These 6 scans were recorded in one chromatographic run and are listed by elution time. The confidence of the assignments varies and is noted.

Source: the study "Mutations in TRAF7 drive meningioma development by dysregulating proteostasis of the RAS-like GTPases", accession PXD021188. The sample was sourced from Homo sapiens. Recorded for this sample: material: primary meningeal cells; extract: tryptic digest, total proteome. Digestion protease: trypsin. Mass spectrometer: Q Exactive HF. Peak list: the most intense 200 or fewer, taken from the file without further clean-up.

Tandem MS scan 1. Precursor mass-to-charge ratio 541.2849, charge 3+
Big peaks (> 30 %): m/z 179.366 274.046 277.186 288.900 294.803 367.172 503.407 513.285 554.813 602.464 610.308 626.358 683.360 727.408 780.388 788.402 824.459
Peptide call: RTHSAGTSPTITHQK (fairly confident)
Modified residues: none; Calculated mass: 1620.8332 Da; Species: Homo sapiens
Assignments: {"367.172": "internal THQ", "513.285": "y(4)", "610.308": "b(6)", "626.358": "y(5)", "727.408": "y(6)", "780.388": "b(8)-H2O", "824.459": "y(7)"}

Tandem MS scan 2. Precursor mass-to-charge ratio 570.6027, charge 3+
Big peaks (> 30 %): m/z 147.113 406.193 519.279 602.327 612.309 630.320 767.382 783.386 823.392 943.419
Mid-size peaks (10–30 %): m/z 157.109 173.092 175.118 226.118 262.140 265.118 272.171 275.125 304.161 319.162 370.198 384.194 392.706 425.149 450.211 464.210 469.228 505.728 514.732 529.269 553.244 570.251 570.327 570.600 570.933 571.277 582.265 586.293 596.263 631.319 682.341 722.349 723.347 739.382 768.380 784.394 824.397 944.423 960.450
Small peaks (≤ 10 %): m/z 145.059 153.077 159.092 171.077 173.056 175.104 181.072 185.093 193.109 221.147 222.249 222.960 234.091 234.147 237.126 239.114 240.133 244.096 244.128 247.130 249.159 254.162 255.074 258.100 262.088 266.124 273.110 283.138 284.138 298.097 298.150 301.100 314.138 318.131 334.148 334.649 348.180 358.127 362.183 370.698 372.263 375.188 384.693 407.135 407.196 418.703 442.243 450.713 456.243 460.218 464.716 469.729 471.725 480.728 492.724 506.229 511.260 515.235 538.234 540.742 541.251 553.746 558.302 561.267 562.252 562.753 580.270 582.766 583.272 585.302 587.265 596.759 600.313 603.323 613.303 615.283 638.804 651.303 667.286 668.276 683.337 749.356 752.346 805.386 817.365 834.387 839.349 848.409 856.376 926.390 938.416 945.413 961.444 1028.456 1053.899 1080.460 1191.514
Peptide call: GPSGAEEATVEYGVTSR (leaning)
Assignments: {"175.118": "y(1)", "406.193": "y(7)^2+", "519.279": "y(5)", "570.600": "precursor^3+", "570.933": "precursor^3+ isotope", "682.341": "y(6)", "1028.456": "b(11)", "1191.514": "b(12)"}

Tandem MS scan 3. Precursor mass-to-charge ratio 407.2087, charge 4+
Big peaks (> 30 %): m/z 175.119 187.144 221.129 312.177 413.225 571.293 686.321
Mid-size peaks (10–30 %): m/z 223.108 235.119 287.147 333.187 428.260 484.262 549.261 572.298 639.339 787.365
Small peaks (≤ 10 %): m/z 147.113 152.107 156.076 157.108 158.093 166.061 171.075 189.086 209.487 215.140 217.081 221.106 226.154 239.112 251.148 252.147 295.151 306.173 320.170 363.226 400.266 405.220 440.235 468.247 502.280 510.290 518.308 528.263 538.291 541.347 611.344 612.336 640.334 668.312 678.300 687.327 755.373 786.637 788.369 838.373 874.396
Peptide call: LTFRPHSTDSATHR (confident)
Modified residues: none; Calculated mass: 1624.8070 Da; Species: Homo sapiens
Assignments: {"157.108": "y(1)-H2O", "158.093": "y(1)-NH3", "171.075": "internal ST-H2O", "175.119": "y(1)", "187.144": "a(2)", "189.086": "internal ST", "215.140": "b(2)", "217.081": "internal TD", "235.119": "internal PH", "239.112": "internal TH", "295.151": "y(2)-NH3", "312.177": "y(2)", "413.225": "y(3)", "484.262": "y(4)", "518.308": "b(4)", "528.263": "b(9)^2+", "538.291": "internal FRPH", "571.293": "y(5)", "572.298": "y(5) isotope", "668.312": "y(6)-H2O", "686.321": "y(6)", "687.327": "y(6) isotope", "787.365": "y(7)", "788.369": "y(7) isotope", "874.396": "y(8)"}

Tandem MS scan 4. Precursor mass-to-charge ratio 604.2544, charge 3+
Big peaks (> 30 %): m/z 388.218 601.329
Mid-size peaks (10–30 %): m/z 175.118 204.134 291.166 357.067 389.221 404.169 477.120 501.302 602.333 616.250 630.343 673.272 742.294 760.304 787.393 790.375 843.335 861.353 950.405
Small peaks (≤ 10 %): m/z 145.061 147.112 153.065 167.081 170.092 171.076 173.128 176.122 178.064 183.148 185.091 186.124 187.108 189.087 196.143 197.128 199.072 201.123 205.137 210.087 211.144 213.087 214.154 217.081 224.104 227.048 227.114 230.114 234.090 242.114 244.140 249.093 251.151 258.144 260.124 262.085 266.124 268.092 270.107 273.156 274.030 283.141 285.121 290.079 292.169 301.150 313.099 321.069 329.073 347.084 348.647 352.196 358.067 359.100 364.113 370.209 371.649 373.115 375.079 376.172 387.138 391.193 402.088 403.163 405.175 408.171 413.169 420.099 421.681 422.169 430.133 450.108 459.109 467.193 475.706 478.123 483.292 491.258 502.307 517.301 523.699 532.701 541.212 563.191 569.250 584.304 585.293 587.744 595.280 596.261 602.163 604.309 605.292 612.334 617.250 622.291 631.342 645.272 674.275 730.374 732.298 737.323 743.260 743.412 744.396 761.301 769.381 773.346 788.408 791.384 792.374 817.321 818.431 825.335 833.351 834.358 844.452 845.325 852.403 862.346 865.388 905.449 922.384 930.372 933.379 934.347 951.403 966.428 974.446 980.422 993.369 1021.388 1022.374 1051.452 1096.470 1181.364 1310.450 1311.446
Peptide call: SRC(cam)PDGSTC(cam)C(cam)ELPSGK (confident)
Modified residues: carbamidomethylation on C3, carbamidomethylation on C9 and carbamidomethylation on C10; Calculated mass: 1809.7444 Da; Species: Homo sapiens
Assignments: {"145.061": "internal GS", "147.112": "y(1)", "167.081": "internal PS-H2O", "171.076": "internal ST-H2O", "183.148": "internal LP-CO", "185.091": "internal PS", "186.124": "y(2)-H2O", "187.108": "y(2)-NH3", "189.087": "internal ST", "204.134": "y(2)", "205.137": "y(2) isotope", "211.144": "internal LP", "213.087": "internal PD", "224.104": "internal PSG-H2O", "227.114": "b(2)-NH3", "234.090": "internal TC(cam)-CO", "242.114": "internal PSG", "244.140": "b(2)", "251.151": "y(5)^2+", "262.085": "internal TC(cam)", "270.107": "internal PDG", "273.156": "y(3)-H2O", "290.079": "internal C(cam)E", "291.166": "y(3)", "292.169": "y(3) isotope", "321.069": "internal C(cam)C(cam)", "370.209": "y(4)-H2O", "371.649": "b(7)-H2O^2+", "373.115": "internal C(cam)PD", "376.172": "a(3)", "388.218": "y(4)", "389.221": "y(4) isotope", "403.163": "internal C(cam)EL", "404.169": "b(3)", "405.175": "b(3) isotope", "422.169": "b(8)-H2O^2+", "450.108": "internal C(cam)C(cam)E", "467.193": "y(8)-NH3^2+", "475.706": "y(8)^2+", "483.292": "y(5)-H2O", "501.302": "y(5)", "502.307": "y(5) isotope", "563.191": "internal C(cam)C(cam)EL", "612.334": "y(6)-H2O", "616.250": "b(5)", "617.250": "b(5) isotope", "630.343": "y(6)", "631.342": "y(6) isotope", "645.272": "a(6)", "673.272": "b(6)", "674.275": "b(6) isotope", "742.294": "b(7)-H2O", "760.304": "b(7)", "761.301": "b(7) isotope", "773.346": "y(7)-NH3", "790.375": "y(7)", "791.384": "y(7) isotope", "833.351": "a(8)", "834.358": "a(8) isotope", "843.335": "b(8)-H2O", "861.353": "b(8)", "933.379": "y(8)-NH3", "950.405": "y(8)", "951.403": "y(8) isotope", "1021.388": "b(9)", "1051.452": "y(9)", "1310.450": "b(11)", "1311.446": "b(11) isotope"}

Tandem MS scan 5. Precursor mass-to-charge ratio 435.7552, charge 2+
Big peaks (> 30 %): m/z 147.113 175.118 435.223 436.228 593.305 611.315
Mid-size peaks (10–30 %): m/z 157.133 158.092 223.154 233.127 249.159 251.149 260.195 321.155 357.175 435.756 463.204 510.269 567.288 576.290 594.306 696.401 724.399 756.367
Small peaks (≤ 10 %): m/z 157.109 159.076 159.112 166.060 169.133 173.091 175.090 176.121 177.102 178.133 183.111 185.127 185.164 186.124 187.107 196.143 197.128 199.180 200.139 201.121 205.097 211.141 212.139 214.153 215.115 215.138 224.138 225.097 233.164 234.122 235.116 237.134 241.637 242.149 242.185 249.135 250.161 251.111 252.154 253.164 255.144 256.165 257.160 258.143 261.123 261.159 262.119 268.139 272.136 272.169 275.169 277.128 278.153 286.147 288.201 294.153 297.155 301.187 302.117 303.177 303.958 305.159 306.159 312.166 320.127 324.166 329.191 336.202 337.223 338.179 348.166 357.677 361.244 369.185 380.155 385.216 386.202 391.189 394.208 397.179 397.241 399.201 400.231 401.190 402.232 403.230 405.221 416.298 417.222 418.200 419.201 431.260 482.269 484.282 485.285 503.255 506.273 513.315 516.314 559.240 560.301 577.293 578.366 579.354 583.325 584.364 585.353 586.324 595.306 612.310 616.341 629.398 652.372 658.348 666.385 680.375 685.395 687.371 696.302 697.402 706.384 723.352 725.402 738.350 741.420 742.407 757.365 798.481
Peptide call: (pyro)-QREITLK (fairly confident)
Modified residues: cyclisation to pyroglutamate on the N-terminus; Calculated mass: 869.4971 Da
Assignments: {"147.113": "y(1)", "242.185": "y(2)-H2O", "251.111": "b(2)-NH3", "260.195": "y(2)", "268.139": "b(2)", "297.155": "b(5)-H2O^2+", "306.159": "b(5)^2+", "361.244": "y(3)", "369.185": "a(3)", "380.155": "b(3)-NH3", "397.179": "b(3)", "435.756": "precursor^2+", "482.269": "a(4)", "510.269": "b(4)", "585.353": "y(5)-H2O", "593.305": "b(5)-H2O", "594.306": "b(5)-H2O isotope", "595.306": "b(5)-H2O 2nd isotope", "611.315": "b(5)", "696.401": "a(6)", "697.402": "a(6) isotope", "706.384": "b(6)-H2O", "724.399": "b(6)", "725.402": "b(6) isotope"}

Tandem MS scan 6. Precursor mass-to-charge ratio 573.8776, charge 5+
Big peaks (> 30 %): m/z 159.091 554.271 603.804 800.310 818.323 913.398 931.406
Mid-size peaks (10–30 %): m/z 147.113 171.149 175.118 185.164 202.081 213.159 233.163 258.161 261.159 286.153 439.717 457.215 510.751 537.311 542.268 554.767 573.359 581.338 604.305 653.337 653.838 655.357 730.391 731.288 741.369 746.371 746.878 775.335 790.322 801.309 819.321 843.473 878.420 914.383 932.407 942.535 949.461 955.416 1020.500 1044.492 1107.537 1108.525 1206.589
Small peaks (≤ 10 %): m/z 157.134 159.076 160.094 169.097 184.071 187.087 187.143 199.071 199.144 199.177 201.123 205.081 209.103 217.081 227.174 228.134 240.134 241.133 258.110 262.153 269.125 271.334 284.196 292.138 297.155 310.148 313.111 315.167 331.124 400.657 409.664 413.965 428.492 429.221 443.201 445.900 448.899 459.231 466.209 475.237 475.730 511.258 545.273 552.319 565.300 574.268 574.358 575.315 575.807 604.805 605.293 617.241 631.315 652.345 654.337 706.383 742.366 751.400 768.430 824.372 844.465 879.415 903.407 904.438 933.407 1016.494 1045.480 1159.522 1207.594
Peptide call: unknown